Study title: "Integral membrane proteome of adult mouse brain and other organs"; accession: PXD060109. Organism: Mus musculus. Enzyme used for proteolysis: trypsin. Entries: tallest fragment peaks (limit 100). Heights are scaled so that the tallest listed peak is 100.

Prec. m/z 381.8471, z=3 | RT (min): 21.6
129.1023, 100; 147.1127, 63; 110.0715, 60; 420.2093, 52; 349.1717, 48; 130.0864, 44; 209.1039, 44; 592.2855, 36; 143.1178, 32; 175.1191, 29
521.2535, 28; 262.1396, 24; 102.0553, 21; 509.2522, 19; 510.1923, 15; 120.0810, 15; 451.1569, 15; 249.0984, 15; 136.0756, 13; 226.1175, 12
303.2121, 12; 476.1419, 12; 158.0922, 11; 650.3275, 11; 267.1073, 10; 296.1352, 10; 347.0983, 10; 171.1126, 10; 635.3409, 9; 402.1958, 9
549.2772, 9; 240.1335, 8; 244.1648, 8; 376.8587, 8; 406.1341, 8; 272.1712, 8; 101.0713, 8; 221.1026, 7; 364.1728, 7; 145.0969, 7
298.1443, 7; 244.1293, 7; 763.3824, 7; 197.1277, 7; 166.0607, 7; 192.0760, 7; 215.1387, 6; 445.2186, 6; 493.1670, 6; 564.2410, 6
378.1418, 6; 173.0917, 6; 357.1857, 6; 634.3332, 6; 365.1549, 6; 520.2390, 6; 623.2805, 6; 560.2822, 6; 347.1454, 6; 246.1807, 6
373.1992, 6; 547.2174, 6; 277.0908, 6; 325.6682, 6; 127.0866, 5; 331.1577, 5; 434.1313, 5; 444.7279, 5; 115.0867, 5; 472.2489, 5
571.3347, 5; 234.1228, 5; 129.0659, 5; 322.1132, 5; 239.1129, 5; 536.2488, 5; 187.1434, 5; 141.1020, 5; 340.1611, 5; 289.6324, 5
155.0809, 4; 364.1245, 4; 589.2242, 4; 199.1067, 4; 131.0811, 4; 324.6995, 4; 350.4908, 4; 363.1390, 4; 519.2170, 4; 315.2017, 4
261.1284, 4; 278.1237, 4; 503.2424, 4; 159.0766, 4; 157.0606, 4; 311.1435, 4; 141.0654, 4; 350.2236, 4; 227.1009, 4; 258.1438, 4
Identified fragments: 147.1127 is y1 +K | 262.1396 is y2 +D | 349.1717 is y3 +S | 420.2093 is y4 +A | 521.2535 is y5 +T | 261.1284 is y5++ | 634.3332 is y6 +L | 763.3824 is y7 +E | 510.1923 is b4 | 623.2805 is b5 +L | 129.1023 is y1-H2O | 130.0864 is y1-NH3 | 244.1293 is y2-H2O | 331.1577 is y3-H2O | 402.1958 is y4-H2O | 503.2424 is y5-H2O | 363.1390 is b3-H2O | 364.1245 is b3-NH3 | 493.1670 is b4-NH3 | 102.0553 is E immonium | 110.0715 is H immonium
Matches:
1. NEHELTASDK, high, 99%
Calculated monoisotopic mass: 1142.5204 Da | Precursor error: -0.8 ppm | Explained intensity: 44% | Cleavages seen: 7 of 9 | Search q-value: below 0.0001 | Measured neutral mass: 1142.519 Da | Residues whose order the peaks leave open: N1-H3